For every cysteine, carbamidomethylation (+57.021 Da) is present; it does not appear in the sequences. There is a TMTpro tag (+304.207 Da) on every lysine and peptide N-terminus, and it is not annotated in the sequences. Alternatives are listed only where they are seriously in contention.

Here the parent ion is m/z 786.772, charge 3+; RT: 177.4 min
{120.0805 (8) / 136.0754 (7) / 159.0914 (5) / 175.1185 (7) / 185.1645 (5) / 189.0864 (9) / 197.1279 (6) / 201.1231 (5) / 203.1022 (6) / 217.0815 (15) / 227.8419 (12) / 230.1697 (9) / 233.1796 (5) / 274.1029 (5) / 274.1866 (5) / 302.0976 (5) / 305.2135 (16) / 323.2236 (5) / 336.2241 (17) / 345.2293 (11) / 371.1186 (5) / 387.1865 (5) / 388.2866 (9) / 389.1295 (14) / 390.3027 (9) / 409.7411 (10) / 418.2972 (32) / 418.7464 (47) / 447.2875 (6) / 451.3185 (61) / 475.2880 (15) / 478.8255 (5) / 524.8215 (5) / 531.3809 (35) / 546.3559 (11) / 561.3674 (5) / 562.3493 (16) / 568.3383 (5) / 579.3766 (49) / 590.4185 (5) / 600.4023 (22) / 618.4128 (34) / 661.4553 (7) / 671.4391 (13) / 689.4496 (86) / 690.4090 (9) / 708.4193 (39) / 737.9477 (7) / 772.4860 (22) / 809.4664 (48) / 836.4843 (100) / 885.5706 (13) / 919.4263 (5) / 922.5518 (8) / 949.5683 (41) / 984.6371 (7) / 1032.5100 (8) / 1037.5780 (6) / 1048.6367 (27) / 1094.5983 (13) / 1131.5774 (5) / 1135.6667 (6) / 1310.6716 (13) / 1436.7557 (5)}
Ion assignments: [(451.32, "y1"), (579.38, "y2"), (708.42, "y3"), (809.47, "y4"), (922.55, "y5"), (1037.58, "y6"), (1094.60, "y7"), (1310.67, "y9"), (418.30, "b1"), (531.38, "b2"), (618.41, "b3"), (689.45, "b4"), (836.48, "b5"), (949.57, "b6"), (1048.64, "b7"), (1135.67, "b8"), (1436.76, "b11"), (561.37, "y2-H2O"), (562.35, "y2-NH3"), (690.41, "y3-H2O"), (600.40, "b3-H2O"), (671.44, "b4-H2O"), (772.49, "b5-CH4SO"), (885.57, "b6-CH4SO"), (984.64, "b7-CH4SO"), (390.30, "a1"), (590.42, "a3"), (661.46, "a4"), (189.09, "int(SE-CO)"), (201.12, "int(LS)"), (217.08, "int(SE)"), (274.10, "int(SEG)"), (302.10, "int(EGD)"), (387.19, "int(GDLT)"), (389.13, "int(SEGD)"), (305.21, "cleaved tag")]
Best candidate: LLSAM(ox)LVSEGDLTEQK - firm
Modified residues: oxidation on M5
Elemental formula: C90[13C]14H178N20[15N]4O34S
Theoretical neutral mass: 2357.3009 Da
Organism: Homo sapiens
Precursor neutral mass: 2357.294 Da

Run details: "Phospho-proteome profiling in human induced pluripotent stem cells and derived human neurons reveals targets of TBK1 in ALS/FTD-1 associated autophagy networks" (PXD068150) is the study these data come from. The sample analysed here came from Homo sapiens. The study identifies TBK1 phosphorylation targets linked to ALS/FTD by comparing isogenic induced pluripotent stem cell lines with different TBK1 genotypes, both as proliferating stem cells and as induced excitatory neurons. Samples were multiplexed with TMTpro 18-plex labels and analysed by phosphoproteomics normalised to protein abundance. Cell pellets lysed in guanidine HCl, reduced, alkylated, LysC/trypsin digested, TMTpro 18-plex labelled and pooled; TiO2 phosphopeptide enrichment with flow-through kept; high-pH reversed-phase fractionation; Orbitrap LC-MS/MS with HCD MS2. The sample: method: TMTpro 18-plex, Orbitrap HCD MS2. enzyme=trypsin. The data were collected using HCD fragmentation.